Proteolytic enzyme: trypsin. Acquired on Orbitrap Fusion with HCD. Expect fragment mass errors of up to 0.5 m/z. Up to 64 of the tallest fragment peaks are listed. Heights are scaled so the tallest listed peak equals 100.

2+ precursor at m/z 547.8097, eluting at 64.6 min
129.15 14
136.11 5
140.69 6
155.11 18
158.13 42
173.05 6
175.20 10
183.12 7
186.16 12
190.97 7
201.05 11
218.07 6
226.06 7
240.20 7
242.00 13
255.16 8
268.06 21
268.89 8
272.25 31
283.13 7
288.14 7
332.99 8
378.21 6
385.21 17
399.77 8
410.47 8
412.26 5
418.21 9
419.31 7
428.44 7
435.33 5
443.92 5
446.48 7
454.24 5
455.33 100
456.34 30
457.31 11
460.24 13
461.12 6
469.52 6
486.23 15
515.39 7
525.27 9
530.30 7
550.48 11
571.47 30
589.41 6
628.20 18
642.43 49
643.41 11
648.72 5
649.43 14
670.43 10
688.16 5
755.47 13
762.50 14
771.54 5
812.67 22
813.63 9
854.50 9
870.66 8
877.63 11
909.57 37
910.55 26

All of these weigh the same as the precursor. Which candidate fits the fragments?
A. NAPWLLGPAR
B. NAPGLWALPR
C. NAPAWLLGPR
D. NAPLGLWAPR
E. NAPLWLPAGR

Answer: B, NAPGLWALPR.

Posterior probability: 0.99
Identified fragments: 175.20 y1, 272.25 y2, 385.21 y3, 456.34 y4, 642.43 y5, 755.47 y6, 812.67 y7, 909.57 y8, 455.33 y8++, 186.16 b2, 283.13 b3, 435.33 b5-H2O, 158.13 a2, 457.31 y4 iso1, 643.41 y5 iso1, 813.63 y7 iso1, 910.55 y8 iso1